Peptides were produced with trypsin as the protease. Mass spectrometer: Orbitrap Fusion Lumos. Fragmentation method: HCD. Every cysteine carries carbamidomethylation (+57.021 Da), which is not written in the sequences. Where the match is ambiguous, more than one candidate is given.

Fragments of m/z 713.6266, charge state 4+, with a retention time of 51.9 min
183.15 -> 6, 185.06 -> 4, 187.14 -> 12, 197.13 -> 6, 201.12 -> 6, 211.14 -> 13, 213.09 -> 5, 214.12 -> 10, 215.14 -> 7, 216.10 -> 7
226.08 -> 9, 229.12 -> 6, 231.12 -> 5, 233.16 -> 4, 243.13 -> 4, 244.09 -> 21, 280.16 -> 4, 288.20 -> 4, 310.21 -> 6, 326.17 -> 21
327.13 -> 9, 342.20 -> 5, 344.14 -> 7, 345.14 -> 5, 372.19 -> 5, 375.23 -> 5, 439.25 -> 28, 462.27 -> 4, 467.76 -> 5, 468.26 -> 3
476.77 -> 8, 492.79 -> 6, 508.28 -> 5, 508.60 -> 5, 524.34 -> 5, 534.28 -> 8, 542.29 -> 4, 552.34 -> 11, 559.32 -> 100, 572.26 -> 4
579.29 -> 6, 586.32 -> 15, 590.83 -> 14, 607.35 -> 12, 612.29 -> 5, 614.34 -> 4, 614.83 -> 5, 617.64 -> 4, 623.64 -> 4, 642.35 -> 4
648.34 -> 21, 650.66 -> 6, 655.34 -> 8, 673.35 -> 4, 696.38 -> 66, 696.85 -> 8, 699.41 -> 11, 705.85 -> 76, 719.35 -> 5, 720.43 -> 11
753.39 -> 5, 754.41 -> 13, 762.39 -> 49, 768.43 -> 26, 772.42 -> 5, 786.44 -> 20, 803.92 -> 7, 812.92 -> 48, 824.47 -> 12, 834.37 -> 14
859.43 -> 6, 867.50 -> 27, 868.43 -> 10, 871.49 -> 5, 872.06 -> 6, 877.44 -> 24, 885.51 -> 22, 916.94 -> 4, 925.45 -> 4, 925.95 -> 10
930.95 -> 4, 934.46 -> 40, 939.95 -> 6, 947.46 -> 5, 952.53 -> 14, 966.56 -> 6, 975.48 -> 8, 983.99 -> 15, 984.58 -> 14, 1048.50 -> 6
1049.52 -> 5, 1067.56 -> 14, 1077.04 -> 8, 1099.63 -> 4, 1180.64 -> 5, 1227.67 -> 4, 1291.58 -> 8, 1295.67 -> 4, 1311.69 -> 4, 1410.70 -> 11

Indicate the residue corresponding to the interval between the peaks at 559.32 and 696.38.
Measured gap 137.06 versus residue mass 137.06: a match to histidine (H).

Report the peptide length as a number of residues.
25 amino acid residues.

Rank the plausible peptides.
LPVELFSVVNETIDDIDQKHPSSLR 95%

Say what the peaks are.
[(288.20, "y2"), (375.23, "y3"), (462.27, "y4"), (559.32, "y5"), (280.16, "y5++"), (696.38, "y6"), (824.47, "y7"), (952.53, "y8"), (476.77, "y8++"), (1067.56, "y9"), (534.28, "y9++"), (1180.64, "y10"), (590.83, "y10++"), (1295.67, "y11"), (648.34, "y11++"), (1410.70, "y12"), (705.85, "y12++"), (762.39, "y13++"), (508.60, "y13+++"), (812.92, "y14++"), (877.44, "y15++"), (934.46, "y16++"), (983.99, "y17++"), (1077.04, "y19++"), (211.14, "b2"), (310.21, "b3"), (439.25, "b4"), (552.34, "b5"), (699.41, "b6"), (786.44, "b7"), (885.51, "b8"), (984.58, "b9"), (1227.67, "b11"), (467.76, "y8-H2O++"), (468.26, "y8-NH3++"), (696.85, "y12-H2O++"), (753.39, "y13-H2O++"), (803.92, "y14-H2O++"), (868.43, "y15-H2O++"), (925.45, "y16-H2O++"), (925.95, "y16-NH3++"), (975.48, "y17-NH3++"), (768.43, "b7-H2O"), (867.50, "b8-H2O"), (966.56, "b9-H2O"), (1311.69, "b12-NH3"), (183.15, "a2"), (524.34, "a5"), (187.14, "int. TI-CO"), (197.13, "int. PV"), (201.12, "int. SL"), (214.12, "int. VN"), (215.14, "int. TI"), (216.10, "int. NE-CO"), (226.08, "int. NE-H2O"), (229.12, "int. VE"), (243.13, "int. EL"), (244.09, "int. NE"), (326.17, "int. PVE"), (327.13, "int. NET-H2O"), (342.20, "int. VEL"), (344.14, "int. IDD"), (345.14, "int. NET"), (372.19, "int. DQK"), (586.32, "int. PVELF"), (673.35, "int. PVELFS")]

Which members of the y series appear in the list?
y2, y3, y4, y5, y6, y7, y8, y9, y10, y11, y12, y13, y14, y15, y16, y17 and y19.

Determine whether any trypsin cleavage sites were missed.
Cleavage did not occur after K19; the total is 1.

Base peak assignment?
m/z 559.32 is identified as y5, representing the last 5 residues (PSSLR), charge 1+.